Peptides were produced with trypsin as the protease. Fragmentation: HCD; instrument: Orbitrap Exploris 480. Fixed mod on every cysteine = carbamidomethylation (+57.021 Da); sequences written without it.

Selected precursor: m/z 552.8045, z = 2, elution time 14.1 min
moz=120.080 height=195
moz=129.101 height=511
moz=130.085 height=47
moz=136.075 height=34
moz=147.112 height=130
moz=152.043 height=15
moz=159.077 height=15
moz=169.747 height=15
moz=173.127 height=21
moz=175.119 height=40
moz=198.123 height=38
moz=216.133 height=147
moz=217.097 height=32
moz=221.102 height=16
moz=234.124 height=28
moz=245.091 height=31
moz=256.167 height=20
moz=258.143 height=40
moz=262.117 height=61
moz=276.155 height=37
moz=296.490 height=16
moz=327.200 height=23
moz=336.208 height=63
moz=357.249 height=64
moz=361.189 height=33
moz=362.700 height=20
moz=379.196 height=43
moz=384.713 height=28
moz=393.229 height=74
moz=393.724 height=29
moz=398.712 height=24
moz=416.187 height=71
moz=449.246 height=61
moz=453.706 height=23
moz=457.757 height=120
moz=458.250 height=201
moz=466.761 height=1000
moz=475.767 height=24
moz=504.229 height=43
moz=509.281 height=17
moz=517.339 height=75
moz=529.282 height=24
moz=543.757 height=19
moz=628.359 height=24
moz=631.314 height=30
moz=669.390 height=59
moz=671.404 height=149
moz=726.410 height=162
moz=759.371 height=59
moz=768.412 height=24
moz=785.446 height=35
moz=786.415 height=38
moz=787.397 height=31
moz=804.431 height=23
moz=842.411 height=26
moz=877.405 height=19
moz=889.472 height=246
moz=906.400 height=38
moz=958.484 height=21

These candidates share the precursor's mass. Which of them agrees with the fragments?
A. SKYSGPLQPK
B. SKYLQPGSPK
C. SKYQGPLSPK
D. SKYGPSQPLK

Candidate D. Matched b and y ions per candidate: 7 for A, 7 for B, 7 for C and 9 for D.

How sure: 99%
Interpreted peaks: y1-H2O at 129.10; y8 at 889.47; y7 at 726.41; b2 at 216.13; y1 at 147.11; y3 at 357.25; y6 at 669.39; y1-NH3 at 130.09; b3 at 379.20; b2-H2O at 198.12; imm Y at 136.08; b3-H2O at 361.19; b9 at 958.48; y9++ at 509.28